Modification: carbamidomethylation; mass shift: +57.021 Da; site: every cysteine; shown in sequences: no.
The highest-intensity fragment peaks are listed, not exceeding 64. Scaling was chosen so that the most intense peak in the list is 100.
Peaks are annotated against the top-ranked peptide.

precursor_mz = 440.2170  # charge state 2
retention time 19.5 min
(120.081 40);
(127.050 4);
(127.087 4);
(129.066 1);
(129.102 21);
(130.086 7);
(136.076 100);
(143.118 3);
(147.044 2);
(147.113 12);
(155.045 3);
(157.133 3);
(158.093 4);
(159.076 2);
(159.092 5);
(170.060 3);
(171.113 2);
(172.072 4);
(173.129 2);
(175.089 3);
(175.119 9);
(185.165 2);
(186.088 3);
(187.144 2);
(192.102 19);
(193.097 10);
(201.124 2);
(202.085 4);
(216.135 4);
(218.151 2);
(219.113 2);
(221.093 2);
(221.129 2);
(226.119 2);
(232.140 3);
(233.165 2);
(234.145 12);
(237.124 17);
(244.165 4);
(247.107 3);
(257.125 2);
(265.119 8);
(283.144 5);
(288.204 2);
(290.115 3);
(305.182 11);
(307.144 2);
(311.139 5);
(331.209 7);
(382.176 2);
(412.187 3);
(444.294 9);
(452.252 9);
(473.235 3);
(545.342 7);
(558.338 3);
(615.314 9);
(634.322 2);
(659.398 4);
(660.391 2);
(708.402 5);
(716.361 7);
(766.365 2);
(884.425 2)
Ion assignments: imm. F 120.08 | y1-H2O 129.10 | y1-NH3 130.09 | imm. Y 136.08 | y1 147.11 | int. AS 159.08 | y2-H2O 216.14 | int. FA 219.11 | y2 234.15 | a2 237.12 | b2-H2O 247.11 | b2 265.12 | int. YF-CO 283.14 | y3 305.18 | int. YF 311.14 | int. YFA 382.18 | int. TYF 412.19 | y4 452.25 | y5 615.31 | y6 716.36
Proposed sequence: YTYFASK
Certainty: very strong
Formula: C43H58N8O12
Explained intensity: 63%
Bonds covered: 6 of 6
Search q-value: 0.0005
Residues the ladder does not order: none

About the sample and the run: Proteins were proteolysed with trypsin. Instrument: Q Exactive HF, HCD.